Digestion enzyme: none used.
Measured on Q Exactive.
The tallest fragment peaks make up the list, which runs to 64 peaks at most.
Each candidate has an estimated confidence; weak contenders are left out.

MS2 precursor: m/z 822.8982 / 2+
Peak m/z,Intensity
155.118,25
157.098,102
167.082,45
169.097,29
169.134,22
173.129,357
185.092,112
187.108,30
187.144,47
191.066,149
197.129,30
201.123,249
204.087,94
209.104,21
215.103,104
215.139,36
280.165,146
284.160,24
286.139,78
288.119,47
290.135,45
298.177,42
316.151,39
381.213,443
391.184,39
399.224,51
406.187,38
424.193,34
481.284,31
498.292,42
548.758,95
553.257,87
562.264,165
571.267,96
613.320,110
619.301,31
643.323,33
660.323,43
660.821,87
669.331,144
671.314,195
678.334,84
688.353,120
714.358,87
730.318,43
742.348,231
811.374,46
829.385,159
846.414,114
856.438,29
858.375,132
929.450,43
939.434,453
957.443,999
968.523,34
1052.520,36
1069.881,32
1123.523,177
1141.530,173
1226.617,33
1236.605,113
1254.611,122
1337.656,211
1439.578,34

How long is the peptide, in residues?
16 residues long.

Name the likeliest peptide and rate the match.
#1 VGETFHASQPSLTVDG	99%

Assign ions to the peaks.
157.098: b2, 167.082: int(PS-18), 173.129: int(SL-28), 185.092: int(PS), 187.108: int(VD-28), 187.144: int(LT-28), 191.066: y2, 197.129: int(LT-18), 201.123: int(SL), 209.104: int(HA), 215.103: int(VD), 215.139: int(LT), 280.165: int(PSL-18), 286.139: b3, 288.119: int(GET), 290.135: y3, 298.177: int(PSL), 316.151: int(TVD), 391.184: y4, 399.224: int(PSLT), 406.187: b8-18(2+), 424.193: int(HASQ), 498.292: int(PSLTV), 562.264: b11-18(2+), 571.267: b11(2+), 613.320: int(PSLTVD), 619.301: b12-17(2+), 643.323: a6, 669.331: b13-18(2+), 671.314: b6, 678.334: b13(2+), 688.353: y7, 714.358: a7, 742.348: b7, 811.374: b8-18, 829.385: b8, 929.450: a9, 939.434: b9-18, 957.443: b9, 1123.523: b11-18, 1141.530: b11, 1226.617: a12, 1236.605: b12-18, 1254.611: b12, 1337.656: b13-18

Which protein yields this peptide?
Mothers against decapentaplegic homolog 2 (Smad2, Q62432, Mus musculus), residues 286 to 301.

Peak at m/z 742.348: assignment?
The m/z 742.348 peak is b7, meaning the first 7 residues (VGETFHA), charge 1+.

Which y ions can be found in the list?
y2, y3, y4 and y7.

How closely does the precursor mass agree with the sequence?
The calculated m/z comes out at 822.8968, for an error of +1.7 ppm.